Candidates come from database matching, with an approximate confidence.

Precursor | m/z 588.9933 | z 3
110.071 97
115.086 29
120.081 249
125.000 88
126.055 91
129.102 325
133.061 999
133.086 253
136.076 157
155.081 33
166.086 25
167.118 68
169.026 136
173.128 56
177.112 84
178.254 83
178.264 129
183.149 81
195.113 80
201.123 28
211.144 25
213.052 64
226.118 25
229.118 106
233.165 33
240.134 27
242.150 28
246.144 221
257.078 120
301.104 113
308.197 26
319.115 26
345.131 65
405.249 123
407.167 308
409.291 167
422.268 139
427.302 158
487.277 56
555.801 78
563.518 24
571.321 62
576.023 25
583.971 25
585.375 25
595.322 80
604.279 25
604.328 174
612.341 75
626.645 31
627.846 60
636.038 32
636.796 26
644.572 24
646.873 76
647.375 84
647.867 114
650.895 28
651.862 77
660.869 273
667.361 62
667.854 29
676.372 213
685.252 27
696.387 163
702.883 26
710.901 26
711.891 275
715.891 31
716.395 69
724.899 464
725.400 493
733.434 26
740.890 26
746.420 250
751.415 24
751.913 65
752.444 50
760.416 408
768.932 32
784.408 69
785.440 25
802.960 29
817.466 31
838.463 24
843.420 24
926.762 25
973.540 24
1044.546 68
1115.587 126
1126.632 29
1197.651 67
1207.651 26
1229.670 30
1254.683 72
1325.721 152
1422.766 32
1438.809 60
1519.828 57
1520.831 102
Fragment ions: 133.061 = y1 +N | 246.144 = y2 +L | 195.113 = b2 +PP | 405.249 = b4 +PL | 973.540 = b9 | 487.277 = b9++ | 1207.651 = b11 +FS | 604.328 = b11++ | 660.869 = b12++ +L | 696.387 = b13++ +A | 724.899 = b14++ +G | 1519.828 = b15 +A | 760.416 = b15++ | 229.118 = y2-NH3 | 595.322 = b11-H2O++ | 651.862 = b12-H2O++ | 715.891 = b14-H2O++ | 751.415 = b15-H2O++ | 167.118 = a2 | 242.150 = int(LAG) | 308.197 = int(PPL) | 120.081 = imm F | 725.400 = b14++ M+1 | 1520.831 = b15 M+1
Possible peptides:
  PPPLPTRVDFSLAGALN - high, 99%
Mods: none; Backbone bonds with an ion: 9 of 16; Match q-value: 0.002; Observed mass: 1763.958 Da; Residues the ladder does not order: P3-L4, P5-D9, F10-S11

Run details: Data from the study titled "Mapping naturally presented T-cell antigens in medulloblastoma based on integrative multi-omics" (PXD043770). The sample was taken from Homo sapiens. Experimental condition: material: brain tumor tissue; clinical group: medulloblastoma; extract: HLA class II immunoprecipitation (Tü39 and L243). Protease digestion: not performed. MS instrument: Orbitrap Fusion Lumos | fragmentation: HCD.